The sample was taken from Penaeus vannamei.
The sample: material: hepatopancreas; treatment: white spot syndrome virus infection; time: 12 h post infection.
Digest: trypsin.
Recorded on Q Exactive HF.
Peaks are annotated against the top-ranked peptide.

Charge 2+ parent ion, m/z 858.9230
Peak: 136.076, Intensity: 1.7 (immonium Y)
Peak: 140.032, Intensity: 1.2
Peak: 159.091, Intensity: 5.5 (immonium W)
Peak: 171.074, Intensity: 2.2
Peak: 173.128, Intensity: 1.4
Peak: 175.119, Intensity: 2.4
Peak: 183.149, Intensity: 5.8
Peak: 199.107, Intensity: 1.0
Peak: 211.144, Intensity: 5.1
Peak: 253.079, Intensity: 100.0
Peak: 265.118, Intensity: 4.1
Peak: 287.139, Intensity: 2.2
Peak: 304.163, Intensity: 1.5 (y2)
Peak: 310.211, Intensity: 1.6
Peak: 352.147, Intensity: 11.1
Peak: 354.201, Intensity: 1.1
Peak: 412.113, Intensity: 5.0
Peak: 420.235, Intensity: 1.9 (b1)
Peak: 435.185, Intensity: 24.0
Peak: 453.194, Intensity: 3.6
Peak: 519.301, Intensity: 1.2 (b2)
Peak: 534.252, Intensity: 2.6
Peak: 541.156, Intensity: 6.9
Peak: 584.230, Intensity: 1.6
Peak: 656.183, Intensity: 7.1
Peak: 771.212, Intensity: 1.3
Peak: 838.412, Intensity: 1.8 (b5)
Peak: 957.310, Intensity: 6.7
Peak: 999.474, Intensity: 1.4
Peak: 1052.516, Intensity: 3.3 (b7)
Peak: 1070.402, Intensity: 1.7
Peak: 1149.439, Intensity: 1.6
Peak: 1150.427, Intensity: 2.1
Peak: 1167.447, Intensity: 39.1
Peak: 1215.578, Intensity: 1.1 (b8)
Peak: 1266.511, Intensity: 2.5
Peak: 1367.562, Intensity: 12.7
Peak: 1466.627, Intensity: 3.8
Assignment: [iTRAQ8plex]-DVFGDVDYPTWV
Conf.: 85%
Modifications: an iTRAQ 8-plex tag on the N-terminus
Formula: C74[13C]7H113N16[15N]O24
Theoretical neutral mass: 1715.8350 Da
Error: -2.0 ppm
Intensity explained: 6%
Organism: Penaeus vannamei
Neutral mass: 1715.831 Da